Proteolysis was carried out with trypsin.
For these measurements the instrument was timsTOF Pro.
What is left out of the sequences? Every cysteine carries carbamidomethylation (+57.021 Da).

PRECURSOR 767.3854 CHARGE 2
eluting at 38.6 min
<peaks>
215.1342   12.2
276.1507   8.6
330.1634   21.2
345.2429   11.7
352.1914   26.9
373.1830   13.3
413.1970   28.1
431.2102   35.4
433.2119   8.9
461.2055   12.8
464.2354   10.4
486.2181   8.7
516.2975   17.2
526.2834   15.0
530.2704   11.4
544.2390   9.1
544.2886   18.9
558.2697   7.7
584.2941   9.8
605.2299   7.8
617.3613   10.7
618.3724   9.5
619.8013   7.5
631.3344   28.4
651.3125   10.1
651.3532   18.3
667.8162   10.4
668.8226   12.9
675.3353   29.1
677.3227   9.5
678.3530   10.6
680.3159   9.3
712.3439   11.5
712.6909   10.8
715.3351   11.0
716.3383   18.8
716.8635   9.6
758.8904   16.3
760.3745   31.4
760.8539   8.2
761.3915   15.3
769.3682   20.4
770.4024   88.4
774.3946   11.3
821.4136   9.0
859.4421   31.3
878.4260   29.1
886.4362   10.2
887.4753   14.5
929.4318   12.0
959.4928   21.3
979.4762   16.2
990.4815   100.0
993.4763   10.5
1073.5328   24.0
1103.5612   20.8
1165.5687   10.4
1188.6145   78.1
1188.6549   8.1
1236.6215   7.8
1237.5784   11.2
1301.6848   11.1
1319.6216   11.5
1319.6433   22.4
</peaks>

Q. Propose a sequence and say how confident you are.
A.
- TLSEIMVENQIEK, probability 99%

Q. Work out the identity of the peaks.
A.
276.15,y2
631.33,y5
760.37,y6
859.44,y7
990.48,y8
1103.56,y9
1319.64,y11
716.86,y12++
215.13,b2
431.21,b4
544.29,b5
675.34,b6
774.39,b7
651.31,y11-H2O++
413.20,b4-H2O
526.28,b5-H2O
516.30,a5
330.16,int LSE

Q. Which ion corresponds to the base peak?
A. That peak, m/z 990.4815, is y8: the last 8 residues (MVENQIEK), charge 1+.